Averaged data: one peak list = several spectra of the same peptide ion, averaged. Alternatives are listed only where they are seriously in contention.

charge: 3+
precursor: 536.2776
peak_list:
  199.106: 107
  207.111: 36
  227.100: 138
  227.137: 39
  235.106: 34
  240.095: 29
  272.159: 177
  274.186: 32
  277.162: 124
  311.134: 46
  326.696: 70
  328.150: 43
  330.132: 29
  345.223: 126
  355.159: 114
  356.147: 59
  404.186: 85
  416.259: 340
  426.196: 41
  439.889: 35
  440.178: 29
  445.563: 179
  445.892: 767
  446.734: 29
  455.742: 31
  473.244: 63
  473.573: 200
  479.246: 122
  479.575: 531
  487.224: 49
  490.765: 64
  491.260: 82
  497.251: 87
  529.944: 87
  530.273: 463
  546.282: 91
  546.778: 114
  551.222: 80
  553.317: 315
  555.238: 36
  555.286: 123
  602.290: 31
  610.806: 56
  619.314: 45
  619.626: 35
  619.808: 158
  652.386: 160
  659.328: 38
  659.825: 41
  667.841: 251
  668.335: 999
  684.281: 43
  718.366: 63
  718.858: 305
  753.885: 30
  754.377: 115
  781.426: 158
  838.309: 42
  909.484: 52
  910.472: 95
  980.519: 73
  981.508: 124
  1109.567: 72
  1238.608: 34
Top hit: VATPEQAQ(+0.98)EVHAAVR
Confidence: 0.85
Other candidates: VATPEQ(+0.98)AQEVHAAVR - 0.10
The peaks do not settle the modification site.
Mods: deamidation on Q8; Monoisotopic mass: 1605.8111 Da
Labelled peaks under the best match:
y12²⁺	668.335
y12³⁺	445.892
y13³⁺	479.575
p-H2O³⁺	530.273
y4	416.259
y5	553.317
y13²⁺	718.858
b3	272.159
y6	652.386
y11²⁺	619.808
y7	781.426
PE internal	227.100
y3	345.223
y5²⁺	277.162
y9	981.508
y10²⁺	555.286
y14²⁺	754.377
PEQ internal	355.159
y10-NH3²⁺	546.778
TP internal	199.106
y8	910.472
y10-H2O²⁺	546.282
y9²⁺	491.260
y10	1109.567
y6²⁺	326.696
y11-H2O²⁺	610.806
PEQAQ(+0.98)E internal	684.281
TPE internal	328.150
PEQA internal	426.196
y12-NH3²⁺	659.825
y12-H2O²⁺	659.328
PEQAQ(+0.98) internal	555.238
y11	1238.608
y2	274.186
y8²⁺	455.742
y8-H2O²⁺	446.734
AQ(+0.98)E internal	330.132

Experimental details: The biological material was derived from Zea mays. The peptide ions were fragmented by CID.